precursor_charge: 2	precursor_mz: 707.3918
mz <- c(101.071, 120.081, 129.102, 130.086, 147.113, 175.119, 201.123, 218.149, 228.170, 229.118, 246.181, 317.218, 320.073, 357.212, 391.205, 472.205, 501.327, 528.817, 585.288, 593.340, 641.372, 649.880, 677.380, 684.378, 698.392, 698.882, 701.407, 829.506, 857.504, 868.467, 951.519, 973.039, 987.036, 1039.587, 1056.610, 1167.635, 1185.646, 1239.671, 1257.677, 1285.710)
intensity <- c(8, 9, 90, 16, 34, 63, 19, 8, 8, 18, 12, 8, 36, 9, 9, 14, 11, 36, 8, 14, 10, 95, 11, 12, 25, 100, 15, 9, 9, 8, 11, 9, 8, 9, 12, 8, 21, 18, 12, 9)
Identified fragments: y1 +R 175.12 | y4 +VAR 501.33 | y6 +AE 701.41 | y7 +K 829.51 | y9^2+ +NL 528.82 | y10^2+ +E 593.34 | y11^2+ +L 649.88 | b2 +DL 229.12 | b4 +EN 472.21 | b5 +L 585.29 | b11 1239.67 | y6-NH3 684.38 | y11-NH3^2+ 641.37 | a2 201.12 | precursor-H2O^2+ 698.39 | precursor-NH3^2+ 698.88
Possible peptides:
1. DLENLKAEVARR, 99%
Modifications: none; Monoisotopic mass: 1412.7736 Da; Error: -3.2 ppm; Share of listed intensity explained: 55%; Order not shown by the fragments: A7-E8, V9-R11

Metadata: Organisms in this study: Homo sapiens and Mus musculus. The proteins were cleaved with trypsin. These spectra were measured on Q Exactive.